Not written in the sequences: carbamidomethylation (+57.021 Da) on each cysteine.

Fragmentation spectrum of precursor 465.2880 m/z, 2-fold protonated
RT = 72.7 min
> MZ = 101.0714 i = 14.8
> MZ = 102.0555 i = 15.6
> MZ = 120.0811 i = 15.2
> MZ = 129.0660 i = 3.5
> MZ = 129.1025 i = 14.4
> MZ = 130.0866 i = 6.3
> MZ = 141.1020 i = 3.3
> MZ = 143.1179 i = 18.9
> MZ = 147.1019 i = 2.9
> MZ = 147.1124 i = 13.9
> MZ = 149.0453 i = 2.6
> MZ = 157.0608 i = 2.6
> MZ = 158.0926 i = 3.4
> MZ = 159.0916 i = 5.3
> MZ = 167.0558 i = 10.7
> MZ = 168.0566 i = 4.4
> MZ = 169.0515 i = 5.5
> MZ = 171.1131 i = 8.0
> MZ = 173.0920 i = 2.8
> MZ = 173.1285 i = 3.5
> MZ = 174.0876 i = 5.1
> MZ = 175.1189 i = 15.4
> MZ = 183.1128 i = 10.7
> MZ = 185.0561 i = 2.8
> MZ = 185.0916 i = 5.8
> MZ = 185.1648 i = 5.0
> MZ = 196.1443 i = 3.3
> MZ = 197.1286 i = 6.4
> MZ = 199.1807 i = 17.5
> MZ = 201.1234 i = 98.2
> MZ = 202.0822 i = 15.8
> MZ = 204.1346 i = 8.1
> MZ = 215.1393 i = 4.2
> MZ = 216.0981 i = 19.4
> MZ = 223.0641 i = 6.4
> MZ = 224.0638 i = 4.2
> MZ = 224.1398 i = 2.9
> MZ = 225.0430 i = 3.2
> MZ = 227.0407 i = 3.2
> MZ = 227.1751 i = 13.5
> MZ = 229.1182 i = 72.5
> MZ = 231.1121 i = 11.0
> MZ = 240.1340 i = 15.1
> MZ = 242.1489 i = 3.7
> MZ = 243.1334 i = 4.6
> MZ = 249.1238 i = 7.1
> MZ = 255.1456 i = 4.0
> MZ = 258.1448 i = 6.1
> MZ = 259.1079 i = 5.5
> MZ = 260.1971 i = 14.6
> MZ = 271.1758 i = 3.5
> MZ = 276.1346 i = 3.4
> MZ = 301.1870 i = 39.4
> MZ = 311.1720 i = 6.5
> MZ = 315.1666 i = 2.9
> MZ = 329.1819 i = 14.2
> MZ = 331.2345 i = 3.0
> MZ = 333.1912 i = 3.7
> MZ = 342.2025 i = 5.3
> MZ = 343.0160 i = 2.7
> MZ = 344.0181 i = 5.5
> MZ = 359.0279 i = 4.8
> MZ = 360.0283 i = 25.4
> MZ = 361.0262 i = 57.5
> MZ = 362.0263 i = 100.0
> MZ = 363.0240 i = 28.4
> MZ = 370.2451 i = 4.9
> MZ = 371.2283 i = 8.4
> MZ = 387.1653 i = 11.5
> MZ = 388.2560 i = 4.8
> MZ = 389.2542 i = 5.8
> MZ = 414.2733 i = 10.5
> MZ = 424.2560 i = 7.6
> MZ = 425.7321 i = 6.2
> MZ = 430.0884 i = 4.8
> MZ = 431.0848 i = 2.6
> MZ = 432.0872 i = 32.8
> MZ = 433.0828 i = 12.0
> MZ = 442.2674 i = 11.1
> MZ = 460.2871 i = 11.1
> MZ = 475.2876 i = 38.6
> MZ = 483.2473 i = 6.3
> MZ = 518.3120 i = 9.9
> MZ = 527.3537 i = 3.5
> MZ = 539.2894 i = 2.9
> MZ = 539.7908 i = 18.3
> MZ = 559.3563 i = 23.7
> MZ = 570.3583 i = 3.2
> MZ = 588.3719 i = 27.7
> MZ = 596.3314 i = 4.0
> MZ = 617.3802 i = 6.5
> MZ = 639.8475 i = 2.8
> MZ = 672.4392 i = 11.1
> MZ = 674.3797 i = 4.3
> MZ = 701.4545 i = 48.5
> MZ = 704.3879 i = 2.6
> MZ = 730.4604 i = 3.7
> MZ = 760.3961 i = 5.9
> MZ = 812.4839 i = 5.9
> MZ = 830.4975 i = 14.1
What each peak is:
101.0714  immonium Q
102.0555  immonium E
129.1025  y1-18
130.0866  y1-17
147.1124  y1
201.1234  a2
229.1182  b2
260.1971  y2
311.1720  int. LSQ-18
329.1819  int. LSQ
342.2025  b3
370.2451  y3-18
371.2283  y3-17
388.2560  y3
442.2674  int. LLSQ
475.2876  y4
570.3583  y5-18
588.3719  y5
701.4545  y6
812.4839  y7-18
830.4975  y7
Sequence: VELLSQLK 99%
PTMs: none; Formula: C42H76N10O13; Calculated monoisotopic mass: 928.5593 Da; Cleavages seen: 7 of 7; Species: Chlamydomonas reinhardtii; Observed mass: 928.561 Da; Order taken from the database: none

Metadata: Sample: Chlamydomonas reinhardtii. Recorded for this sample: strain: 21gr (CC-1690, mt+); genotype: wild type; material: cilia. Proteolysis: trypsin. MS/MS on Q Exactive HF, fragmentation by HCD.